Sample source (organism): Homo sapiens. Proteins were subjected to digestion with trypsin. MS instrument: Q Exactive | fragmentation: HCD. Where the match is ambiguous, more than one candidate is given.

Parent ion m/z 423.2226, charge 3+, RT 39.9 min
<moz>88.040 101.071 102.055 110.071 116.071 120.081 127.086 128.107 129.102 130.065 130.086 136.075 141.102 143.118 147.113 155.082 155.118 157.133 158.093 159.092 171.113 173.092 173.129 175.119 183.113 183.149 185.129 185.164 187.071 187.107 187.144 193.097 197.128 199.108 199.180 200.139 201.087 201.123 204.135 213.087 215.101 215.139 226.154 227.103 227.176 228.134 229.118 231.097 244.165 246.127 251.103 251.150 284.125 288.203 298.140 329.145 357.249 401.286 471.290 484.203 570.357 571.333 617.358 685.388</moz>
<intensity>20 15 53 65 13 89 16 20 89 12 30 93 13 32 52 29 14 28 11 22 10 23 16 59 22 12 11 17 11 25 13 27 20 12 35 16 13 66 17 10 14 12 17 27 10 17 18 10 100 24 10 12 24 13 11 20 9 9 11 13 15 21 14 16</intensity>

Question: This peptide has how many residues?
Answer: Its length is 12 residues.

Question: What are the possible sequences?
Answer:
#1 AEGPEVDVNLPK	99%

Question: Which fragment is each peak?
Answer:
* 147.113 = y1+
* 244.165 = y2+
* 357.249 = y3+
* 471.290 = y4+
* 570.357 = y5+
* 685.388 = y6+
* 201.087 = b2+
* 484.203 = b5+
* 129.102 = y1-H2O+
* 130.086 = y1-NH3+
* 226.154 = y2-H2O+
* 173.092 = a2+
* 88.040 = imm. D
* 102.055 = imm. E

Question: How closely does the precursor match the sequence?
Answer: The theoretical value, m/z 423.2225, yields a relative error of +0.3 ppm.

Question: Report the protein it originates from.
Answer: Neuroblast differentiation-associated protein AHNAK (AHNAK, Q09666), residues 764 to 775.

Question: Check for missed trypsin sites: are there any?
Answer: No.

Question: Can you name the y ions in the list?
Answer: y1, y2, y3, y4, y5 and y6.